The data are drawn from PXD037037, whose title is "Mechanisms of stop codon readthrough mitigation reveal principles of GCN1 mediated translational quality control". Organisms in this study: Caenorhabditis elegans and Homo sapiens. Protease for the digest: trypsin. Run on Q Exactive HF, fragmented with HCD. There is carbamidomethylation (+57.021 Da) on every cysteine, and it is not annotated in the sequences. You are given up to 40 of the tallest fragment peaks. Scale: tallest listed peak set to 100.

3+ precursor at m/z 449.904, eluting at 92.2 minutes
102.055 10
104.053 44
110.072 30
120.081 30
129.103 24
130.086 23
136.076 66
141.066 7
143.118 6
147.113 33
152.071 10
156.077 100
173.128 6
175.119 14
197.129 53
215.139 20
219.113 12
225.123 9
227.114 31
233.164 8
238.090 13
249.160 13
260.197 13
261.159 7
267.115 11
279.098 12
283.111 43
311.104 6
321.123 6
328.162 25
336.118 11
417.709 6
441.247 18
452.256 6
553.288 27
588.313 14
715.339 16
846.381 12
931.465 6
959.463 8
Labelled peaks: 147.11 [y1 +K]; 260.20 [y2 +L]; 452.26 [y7^2]; 553.29 [y9^2 +SD]; 129.10 [y1-H2O]; 130.09 [y1-NH3]; 225.12 [b2-H2O]; 102.06 [a1]; 215.14 [a2]; 104.05 [imm M]
Rank 1: ELSDRLNEMLK (90%)
Formula: C56H98N16O20S; Calculated mass: 1346.6864 Da; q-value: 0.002; Protein match: DUF4476 domain-containing protein (CELE_R148.3, Q8ITY8)